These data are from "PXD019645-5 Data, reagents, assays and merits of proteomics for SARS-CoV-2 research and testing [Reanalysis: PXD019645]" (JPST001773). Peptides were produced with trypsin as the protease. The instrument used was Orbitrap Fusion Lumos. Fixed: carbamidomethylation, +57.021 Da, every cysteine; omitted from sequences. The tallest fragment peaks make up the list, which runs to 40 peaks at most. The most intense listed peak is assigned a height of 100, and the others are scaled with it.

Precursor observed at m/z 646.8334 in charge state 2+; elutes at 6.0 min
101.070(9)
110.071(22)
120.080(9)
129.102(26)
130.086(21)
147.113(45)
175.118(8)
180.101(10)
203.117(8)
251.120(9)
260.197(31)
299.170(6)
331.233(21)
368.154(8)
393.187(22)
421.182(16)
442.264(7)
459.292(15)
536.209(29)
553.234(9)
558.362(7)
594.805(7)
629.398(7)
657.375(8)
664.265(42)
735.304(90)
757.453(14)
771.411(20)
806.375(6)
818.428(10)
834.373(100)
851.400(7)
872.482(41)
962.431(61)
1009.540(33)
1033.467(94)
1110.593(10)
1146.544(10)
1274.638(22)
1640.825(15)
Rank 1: [-17.0265]-QATHDQAVQALK
Conf.: firm, 99%
Modified residues: cyclisation to pyroglutamate on the N-terminus | Chemical formula: C55H89N17O19 | Intensity explained: 85% | Bond coverage: 10 of 11 | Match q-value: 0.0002
Ion assignments:
Q immonium	101.070
H immonium	110.071
y1-H2O	129.102
y1-NH3	130.086
y1	147.113
y2	260.197
QAV internal	299.170
y3	331.233
b7²⁺	368.154
a4	393.187
b4	421.182
y4-NH3	442.264
y4	459.292
b5	536.209
y5	558.362
y6	629.398
b6	664.265
b7	735.304
y7	757.453
a8	806.375
b8	834.373
y8	872.482
b9	962.431
y9	1009.540
b10	1033.467
y10	1110.593
b11	1146.544